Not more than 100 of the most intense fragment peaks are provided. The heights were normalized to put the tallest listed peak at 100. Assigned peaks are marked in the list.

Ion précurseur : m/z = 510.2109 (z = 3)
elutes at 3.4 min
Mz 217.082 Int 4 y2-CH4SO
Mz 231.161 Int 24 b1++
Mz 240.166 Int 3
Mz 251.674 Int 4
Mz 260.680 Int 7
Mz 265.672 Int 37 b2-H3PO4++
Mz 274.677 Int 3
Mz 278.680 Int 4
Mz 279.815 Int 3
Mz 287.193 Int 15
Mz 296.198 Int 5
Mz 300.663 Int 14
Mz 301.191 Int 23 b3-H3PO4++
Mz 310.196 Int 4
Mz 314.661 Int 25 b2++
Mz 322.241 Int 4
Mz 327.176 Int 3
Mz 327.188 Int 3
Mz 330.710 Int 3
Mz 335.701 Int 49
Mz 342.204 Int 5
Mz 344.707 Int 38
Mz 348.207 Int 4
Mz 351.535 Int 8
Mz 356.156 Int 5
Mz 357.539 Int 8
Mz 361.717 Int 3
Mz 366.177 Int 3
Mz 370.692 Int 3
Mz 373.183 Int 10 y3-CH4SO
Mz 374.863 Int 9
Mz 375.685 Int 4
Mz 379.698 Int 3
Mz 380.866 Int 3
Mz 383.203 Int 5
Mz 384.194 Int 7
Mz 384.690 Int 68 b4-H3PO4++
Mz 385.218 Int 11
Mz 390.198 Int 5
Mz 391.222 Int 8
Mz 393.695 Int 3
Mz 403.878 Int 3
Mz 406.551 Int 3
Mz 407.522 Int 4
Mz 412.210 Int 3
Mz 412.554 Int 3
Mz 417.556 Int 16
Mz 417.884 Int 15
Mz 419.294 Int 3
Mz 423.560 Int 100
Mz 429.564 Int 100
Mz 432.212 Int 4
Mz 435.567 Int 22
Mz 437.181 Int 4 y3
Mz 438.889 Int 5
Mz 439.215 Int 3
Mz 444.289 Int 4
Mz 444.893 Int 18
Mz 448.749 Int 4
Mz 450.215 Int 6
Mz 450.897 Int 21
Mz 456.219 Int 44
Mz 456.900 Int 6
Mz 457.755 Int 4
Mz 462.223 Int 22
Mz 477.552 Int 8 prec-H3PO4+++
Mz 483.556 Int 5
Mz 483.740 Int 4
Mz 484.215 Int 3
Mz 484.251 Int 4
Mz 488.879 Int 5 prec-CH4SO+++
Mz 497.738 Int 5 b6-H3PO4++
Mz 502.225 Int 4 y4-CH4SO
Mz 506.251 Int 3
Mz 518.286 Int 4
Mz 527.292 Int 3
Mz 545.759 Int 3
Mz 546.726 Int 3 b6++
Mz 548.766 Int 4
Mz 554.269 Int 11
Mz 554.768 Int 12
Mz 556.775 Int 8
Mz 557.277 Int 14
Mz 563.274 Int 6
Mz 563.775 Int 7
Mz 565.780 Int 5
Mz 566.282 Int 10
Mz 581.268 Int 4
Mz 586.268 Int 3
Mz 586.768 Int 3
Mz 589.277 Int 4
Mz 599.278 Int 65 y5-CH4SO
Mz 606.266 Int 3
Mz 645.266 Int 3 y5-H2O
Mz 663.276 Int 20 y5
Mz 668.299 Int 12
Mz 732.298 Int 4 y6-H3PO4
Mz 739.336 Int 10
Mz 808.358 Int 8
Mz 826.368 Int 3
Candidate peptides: {"(+304.21)-RS(+79.97)AS(+79.97)PERM(+15.99)D": "99%"}
Molecular formula: C48[13C]7H96N16[15N]2O26P2S
Calculated mass: 1527.6115 Da
Mass error: -0.4 ppm
Explained intensity: 27%
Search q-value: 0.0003
Source protein: Serine/arginine-rich splicing factor 7 (SRSF7, Q16629)
Position in protein: 230-238
Organism: Homo sapiens
Measured neutral mass: 1527.611 Da
Order not shown by the fragments: A3-S4, P5-E6, R7-D9

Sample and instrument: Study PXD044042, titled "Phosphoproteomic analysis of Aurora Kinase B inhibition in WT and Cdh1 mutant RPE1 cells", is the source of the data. The sample under study is from Homo sapiens. Experimental condition: strain: RPE1; material: cells; tmt mix: wild type and Cdh1 mutant, barasertib and untreated. Cleaved with trypsin. Recorded with HCD fragmentation (instrument: Orbitrap Eclipse).